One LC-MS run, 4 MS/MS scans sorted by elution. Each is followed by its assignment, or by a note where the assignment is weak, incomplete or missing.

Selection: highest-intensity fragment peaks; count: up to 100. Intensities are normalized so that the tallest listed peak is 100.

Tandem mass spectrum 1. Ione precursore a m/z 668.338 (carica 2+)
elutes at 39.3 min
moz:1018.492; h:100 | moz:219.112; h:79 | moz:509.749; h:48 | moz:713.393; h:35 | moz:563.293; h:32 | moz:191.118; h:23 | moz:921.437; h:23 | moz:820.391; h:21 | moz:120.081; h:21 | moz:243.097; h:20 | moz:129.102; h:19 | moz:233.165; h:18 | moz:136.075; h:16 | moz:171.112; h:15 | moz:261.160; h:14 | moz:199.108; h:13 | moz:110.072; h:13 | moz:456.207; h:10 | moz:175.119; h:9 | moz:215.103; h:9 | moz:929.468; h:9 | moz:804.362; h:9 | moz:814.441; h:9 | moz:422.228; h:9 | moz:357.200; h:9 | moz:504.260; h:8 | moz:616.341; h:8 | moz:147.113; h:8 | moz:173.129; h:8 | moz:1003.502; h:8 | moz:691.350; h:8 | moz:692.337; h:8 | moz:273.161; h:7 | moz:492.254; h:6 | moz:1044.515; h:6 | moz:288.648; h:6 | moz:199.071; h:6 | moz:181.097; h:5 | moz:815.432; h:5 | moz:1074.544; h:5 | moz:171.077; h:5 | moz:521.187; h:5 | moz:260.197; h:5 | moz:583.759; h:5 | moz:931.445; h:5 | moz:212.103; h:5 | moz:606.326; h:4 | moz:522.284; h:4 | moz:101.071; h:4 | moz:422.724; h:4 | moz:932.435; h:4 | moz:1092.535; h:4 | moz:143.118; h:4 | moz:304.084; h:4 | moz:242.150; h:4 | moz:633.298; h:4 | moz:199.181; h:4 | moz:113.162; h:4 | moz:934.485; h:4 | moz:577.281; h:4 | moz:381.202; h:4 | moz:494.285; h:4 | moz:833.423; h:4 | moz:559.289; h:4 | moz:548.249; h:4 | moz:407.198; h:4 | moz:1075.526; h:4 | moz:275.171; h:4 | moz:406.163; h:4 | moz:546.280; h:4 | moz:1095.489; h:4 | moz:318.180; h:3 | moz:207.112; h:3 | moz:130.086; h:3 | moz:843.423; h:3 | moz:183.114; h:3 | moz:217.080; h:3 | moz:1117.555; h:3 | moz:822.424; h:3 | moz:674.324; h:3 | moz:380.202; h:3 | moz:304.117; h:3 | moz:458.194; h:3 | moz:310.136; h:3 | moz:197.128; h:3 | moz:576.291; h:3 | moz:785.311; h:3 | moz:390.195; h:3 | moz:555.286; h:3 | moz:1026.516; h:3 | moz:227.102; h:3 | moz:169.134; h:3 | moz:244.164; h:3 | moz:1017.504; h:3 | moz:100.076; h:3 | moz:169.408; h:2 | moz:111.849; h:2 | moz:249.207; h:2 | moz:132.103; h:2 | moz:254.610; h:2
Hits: {"FAVPTQ(+0.98)QPQYR": "80%", "FAVPTQQ(+0.98)PQYR": "20%"}
Positional isomers that this scan does not fully resolve.
Annotated peaks (first sequence):
175.119 y1 +R
563.293 y4 +PQY
691.350 y5 +Q
820.391 y6 +Q(+0.98)
921.437 y7 +T
1018.492 y8 +P
509.749 y8²⁺
1117.555 y9 +V
559.289 y9²⁺
219.112 b2 +FA
318.180 b3 +V
674.324 y5-NH3
191.118 a2
143.118 int(AV-CO)
169.134 int(VP-CO)
171.112 int(AV)
181.097 int(PT-H2O)
197.128 int(VP)
199.108 int(PT)
456.207 int(PTQ(+0.98)Q)
101.071 immonium Q
120.081 immonium F
136.075 immonium Y

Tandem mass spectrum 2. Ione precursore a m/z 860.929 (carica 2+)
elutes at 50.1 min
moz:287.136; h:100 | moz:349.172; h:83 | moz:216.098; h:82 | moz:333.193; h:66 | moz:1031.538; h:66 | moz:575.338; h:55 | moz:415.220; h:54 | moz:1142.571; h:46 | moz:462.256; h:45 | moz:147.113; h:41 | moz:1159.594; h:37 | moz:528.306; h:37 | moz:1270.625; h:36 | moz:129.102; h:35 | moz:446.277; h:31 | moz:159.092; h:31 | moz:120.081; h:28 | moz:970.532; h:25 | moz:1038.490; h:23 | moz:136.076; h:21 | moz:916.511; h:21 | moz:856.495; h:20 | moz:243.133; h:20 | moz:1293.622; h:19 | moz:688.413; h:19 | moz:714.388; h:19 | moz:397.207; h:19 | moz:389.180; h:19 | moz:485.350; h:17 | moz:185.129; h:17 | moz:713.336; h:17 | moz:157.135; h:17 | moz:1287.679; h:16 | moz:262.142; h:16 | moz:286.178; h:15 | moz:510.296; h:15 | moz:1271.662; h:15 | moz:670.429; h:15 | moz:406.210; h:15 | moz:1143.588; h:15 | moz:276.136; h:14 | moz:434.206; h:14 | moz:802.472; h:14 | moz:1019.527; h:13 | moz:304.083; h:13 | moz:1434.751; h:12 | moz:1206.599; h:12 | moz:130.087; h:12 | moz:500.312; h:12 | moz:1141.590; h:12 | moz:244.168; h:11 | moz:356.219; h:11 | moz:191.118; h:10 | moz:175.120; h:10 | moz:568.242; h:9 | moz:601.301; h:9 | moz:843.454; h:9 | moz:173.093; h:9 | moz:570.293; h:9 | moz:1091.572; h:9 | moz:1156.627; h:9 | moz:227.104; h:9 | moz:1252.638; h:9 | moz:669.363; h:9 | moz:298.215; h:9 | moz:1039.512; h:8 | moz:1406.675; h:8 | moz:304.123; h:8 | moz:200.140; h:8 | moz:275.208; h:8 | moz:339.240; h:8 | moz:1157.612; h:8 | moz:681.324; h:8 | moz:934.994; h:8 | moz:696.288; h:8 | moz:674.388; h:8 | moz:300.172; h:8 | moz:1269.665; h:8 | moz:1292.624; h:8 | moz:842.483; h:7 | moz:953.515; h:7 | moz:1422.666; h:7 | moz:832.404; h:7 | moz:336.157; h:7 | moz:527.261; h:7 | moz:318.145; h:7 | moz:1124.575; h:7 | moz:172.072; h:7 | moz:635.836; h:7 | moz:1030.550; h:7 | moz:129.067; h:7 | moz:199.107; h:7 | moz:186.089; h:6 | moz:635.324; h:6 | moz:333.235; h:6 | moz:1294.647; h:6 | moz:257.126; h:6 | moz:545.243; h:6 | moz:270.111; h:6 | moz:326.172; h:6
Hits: {"TNAFQQN(+0.98)NNILISDK": "95%"}
Annotated peaks:
147.113 y1 +K
262.142 y2 +D
349.172 y3 +S
462.256 y4 +I
575.338 y5 +L
688.413 y6 +I
802.472 y7 +N
916.511 y8 +N
1031.538 y9 +N(+0.98)
1159.594 y10 +Q
1287.679 y11 +Q
1434.751 y12 +F
216.098 b2 +TN
287.136 b3 +A
434.206 b4 +F
129.102 y1-H2O
130.087 y1-NH3
1141.590 y10-H2O
1142.571 y10-NH3
1269.665 y11-H2O
1270.625 y11-NH3
635.324 y11-H2O²⁺
270.111 b3-NH3
545.243 b5-NH3
406.210 a4
186.089 int(NA)
257.126 int(QQ)
276.136 int(FQ)
120.081 immonium F

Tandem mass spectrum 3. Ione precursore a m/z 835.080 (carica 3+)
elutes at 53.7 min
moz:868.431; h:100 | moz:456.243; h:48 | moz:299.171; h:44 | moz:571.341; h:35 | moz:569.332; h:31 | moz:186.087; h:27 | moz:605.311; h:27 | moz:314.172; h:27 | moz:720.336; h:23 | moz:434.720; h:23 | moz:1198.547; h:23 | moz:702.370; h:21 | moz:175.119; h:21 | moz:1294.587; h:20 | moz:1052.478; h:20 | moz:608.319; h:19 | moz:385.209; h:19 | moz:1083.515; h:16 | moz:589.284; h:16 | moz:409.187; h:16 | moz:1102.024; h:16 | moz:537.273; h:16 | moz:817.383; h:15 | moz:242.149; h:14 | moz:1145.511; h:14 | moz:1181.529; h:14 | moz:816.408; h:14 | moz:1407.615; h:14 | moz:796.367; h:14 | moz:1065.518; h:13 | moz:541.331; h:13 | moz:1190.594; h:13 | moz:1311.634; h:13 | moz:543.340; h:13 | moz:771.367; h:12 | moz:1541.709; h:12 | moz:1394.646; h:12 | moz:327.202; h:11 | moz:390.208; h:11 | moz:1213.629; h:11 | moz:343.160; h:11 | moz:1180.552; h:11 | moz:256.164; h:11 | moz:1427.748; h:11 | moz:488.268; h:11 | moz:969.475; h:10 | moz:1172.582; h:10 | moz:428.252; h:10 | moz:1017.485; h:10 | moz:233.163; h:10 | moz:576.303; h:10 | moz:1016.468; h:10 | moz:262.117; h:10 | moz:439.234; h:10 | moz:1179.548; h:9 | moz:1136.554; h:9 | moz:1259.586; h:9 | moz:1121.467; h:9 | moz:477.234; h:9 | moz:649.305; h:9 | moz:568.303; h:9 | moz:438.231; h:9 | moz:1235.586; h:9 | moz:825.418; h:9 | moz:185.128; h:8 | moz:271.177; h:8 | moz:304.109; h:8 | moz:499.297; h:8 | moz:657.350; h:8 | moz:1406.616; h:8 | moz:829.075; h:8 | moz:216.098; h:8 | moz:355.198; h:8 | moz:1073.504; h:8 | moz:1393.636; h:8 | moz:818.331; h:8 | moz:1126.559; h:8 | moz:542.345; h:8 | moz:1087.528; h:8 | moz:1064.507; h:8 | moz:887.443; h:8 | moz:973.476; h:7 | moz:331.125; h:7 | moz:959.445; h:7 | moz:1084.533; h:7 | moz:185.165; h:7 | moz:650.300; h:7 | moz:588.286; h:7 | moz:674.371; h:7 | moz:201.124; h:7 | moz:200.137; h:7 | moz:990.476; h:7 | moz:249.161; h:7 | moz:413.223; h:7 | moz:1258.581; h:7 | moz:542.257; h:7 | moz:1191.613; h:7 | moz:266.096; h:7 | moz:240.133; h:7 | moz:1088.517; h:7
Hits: {"EGKGTLSTESTVLDNTPYAFNTR picked at isotope +2": "99%"}
Annotated peaks:
175.119 y1 +R
390.208 y3 +NT
537.273 y4 +F
608.319 y5 +A
771.367 y6 +Y
868.431 y7 +P
434.720 y7²⁺
969.475 y8 +T
1083.515 y9 +N
542.257 y9²⁺
1198.547 y10 +D
1311.634 y11 +L
1065.518 y19²⁺
990.476 b10
1190.594 b12 +TV
1180.552 y10-H2O
1181.529 y10-NH3
1294.587 y11-NH3
568.303 b6-H2O
1073.504 b11-H2O
1172.582 b12-H2O
331.125 int(DNT)
343.160 int(LDN)

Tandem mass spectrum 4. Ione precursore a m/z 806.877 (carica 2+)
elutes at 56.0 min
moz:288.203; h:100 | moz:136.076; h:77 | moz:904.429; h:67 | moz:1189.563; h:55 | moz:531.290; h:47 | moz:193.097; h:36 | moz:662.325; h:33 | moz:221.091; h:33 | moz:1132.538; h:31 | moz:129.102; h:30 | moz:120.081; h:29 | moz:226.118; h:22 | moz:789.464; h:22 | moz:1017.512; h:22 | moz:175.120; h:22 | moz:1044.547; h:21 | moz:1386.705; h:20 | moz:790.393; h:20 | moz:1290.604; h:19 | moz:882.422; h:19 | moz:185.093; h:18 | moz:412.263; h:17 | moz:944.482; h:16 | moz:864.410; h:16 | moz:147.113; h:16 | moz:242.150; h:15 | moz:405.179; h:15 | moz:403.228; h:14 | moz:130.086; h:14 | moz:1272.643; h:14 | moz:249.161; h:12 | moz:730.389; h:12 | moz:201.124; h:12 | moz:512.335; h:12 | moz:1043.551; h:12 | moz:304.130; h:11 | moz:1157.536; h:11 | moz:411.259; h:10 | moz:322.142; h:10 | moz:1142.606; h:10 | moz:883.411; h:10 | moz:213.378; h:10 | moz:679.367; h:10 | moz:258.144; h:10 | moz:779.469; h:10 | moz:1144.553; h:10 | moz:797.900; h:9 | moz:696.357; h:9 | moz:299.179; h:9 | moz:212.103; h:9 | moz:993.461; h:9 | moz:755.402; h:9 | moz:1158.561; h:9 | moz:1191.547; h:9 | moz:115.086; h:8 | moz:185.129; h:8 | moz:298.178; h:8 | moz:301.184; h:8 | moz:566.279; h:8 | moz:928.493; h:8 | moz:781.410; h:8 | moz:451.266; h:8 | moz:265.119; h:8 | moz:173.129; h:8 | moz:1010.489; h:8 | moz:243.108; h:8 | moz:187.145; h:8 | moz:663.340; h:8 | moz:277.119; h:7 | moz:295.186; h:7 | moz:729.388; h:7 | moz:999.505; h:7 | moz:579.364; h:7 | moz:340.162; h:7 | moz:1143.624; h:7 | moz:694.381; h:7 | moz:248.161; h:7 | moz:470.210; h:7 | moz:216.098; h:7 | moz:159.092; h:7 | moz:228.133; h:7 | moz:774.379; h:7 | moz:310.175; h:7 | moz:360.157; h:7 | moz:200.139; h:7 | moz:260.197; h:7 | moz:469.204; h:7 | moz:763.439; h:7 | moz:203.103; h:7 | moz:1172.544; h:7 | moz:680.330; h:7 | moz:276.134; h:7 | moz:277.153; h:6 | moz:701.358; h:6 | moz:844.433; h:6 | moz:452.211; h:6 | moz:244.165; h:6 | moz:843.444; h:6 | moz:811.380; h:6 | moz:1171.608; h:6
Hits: {"GYTTGDLNQMGADLR picked at isotope +1": "99%"}
Annotated peaks:
175.120 y1 +R
288.203 y2 +L
403.228 y3 +D
531.290 y5 +GA
662.325 y6 +M
790.393 y7 +Q
904.429 y8 +N
1017.512 y9 +L
1132.538 y10 +D
1189.563 y11 +G
1290.604 y12 +T
221.091 b2 +GY
322.142 b3 +T
999.505 y9-H2O
1172.544 y11-NH3
304.130 b3-H2O
405.179 b4-H2O
193.097 a2
185.093 int(TT-H2O)
200.139 int(LN-CO)
203.103 int(TT)
228.133 int(LN)
243.108 int(NQ)
265.119 int(YT)
136.076 immonium Y

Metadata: Sampled organism(s): Maribacter sp. MAR_2009_72. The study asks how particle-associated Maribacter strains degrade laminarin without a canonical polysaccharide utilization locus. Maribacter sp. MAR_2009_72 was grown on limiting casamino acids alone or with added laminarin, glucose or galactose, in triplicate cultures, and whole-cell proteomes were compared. Recorded for this sample: strain: MAR_2009_72 (DSM 29384); material: cells; medium: HaHa_100V with 0.3 g/L casamino acids; treatment: galactose; dose: 2 g/L; time: harvest at OD600 0.25. The enzyme used for digestion was trypsin. For these measurements the instrument was Q Exactive HF and fragmentation was done by HCD.